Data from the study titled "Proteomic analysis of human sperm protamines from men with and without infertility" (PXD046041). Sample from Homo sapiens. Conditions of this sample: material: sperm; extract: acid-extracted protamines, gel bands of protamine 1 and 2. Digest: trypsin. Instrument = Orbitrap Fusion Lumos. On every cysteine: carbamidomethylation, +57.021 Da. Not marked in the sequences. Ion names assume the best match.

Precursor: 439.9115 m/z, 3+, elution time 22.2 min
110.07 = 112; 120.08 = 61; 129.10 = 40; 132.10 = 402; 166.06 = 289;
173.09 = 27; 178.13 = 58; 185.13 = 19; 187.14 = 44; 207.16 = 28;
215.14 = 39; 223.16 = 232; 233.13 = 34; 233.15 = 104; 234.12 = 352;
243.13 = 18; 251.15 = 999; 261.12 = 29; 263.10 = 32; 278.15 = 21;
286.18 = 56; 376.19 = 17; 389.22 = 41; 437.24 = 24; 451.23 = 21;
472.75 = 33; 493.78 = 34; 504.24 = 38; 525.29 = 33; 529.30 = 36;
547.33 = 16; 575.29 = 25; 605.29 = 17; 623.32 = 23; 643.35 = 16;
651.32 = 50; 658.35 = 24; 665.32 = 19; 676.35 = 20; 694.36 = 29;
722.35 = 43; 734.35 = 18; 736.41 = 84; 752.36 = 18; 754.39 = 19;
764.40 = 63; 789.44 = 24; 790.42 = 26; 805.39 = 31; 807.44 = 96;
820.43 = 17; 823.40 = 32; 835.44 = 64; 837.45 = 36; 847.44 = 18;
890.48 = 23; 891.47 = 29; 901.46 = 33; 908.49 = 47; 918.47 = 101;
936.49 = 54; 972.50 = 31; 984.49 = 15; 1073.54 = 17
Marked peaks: b2 (251.15), y1 (132.10), a2 (223.16), H immonium (110.07), y2 (233.15), internal-PYKDFI (764.40), F immonium (120.08), y3-18 (286.18), internal-PYKDF (651.32), internal-PYK (389.22), y2-18 (215.14), internal-PY-28 (233.13), b7 (901.46), y9-18(2+) (525.29), internal-DF (263.10), internal-PY (261.12), internal-AT (173.09), b7(2+) (451.23), internal-IA (185.13), b6 (754.39), internal-DFI (376.19)
Peptide call: LHPYKDFIATL
Match confidence: confident, 99%
Modifications: none; Chemical formula: C64H96N14O16; Calculated monoisotopic mass: 1316.7129 Da; Cleavages seen: 5 of 10; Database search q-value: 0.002; Source protein: Prostatic acid phosphatase (ACP3, P15309); Species: Homo sapiens; Measured neutral mass: 1316.713 Da; Order not fixed by the main ion series: L1-H2, P3-D6, I8-A9